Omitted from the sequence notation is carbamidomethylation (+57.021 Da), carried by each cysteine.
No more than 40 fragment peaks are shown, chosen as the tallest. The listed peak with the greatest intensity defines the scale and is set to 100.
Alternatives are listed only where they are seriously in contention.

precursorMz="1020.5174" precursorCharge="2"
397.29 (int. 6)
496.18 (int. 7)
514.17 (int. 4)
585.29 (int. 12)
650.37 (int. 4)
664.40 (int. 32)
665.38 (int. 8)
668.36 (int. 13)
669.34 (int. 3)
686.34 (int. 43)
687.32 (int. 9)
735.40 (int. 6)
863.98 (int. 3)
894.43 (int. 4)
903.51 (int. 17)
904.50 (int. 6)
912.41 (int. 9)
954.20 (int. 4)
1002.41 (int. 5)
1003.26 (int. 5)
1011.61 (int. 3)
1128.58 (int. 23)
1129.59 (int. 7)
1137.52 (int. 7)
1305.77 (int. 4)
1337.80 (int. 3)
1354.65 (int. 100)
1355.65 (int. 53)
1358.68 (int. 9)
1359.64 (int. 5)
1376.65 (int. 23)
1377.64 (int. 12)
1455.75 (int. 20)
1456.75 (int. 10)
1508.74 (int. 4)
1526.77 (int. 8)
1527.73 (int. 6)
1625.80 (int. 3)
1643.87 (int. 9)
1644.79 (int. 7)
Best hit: DPTSLATPEPQPAAPAVSYK
Match confidence: almost certain, 99%
Calculated monoisotopic mass: 2039.0211 Da; Precursor error: -0.4 ppm; Share of listed intensity explained: 91%; Backbone bonds with an ion: 9 of 19; Observed mass: 2039.020 Da; Residues the ladder does not order: D1-T3, S4-L5, P8-E9, P10-Q11, P12-A13, P15-V17, S18-K20
Marked peaks: 1354.65: y13, 1355.65: y13 isotope, 686.34: b7, 664.40: y6, 1128.58: y11, 1376.65: b14, 1455.75: y14, 903.51: y9, 668.36: b7-H2O, 585.29: b6, 1377.64: b14 isotope, 1456.75: y14 isotope, 912.41: b9, 687.32: b7 isotope, 1358.68: b14-H2O, 1643.87: b17, 665.38: y6 isotope, 1137.52: b11, 1129.59: y11 isotope, 1644.79: b17 isotope, 397.29: y3, 904.50: y9 isotope, 735.40: y7, 514.17: b5, 894.43: b9-H2O, 1305.77: b13, 1508.74: y15-H2O, 863.98: y17^2+, 1011.61: p-H2O^2+, 1625.80: b17-H2O, 669.34: b7-H2O isotope, 1337.80: y13-NH3

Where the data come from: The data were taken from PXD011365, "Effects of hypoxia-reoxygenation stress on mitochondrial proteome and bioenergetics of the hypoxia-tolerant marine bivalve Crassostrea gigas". Organism: Magallana gigas. Experimental condition: material: gill mitochondria; extract: phosphoprotein-enriched mitochondrial proteins. The protease here was trypsin. Fragment m/z values are accurate only to about 0.5.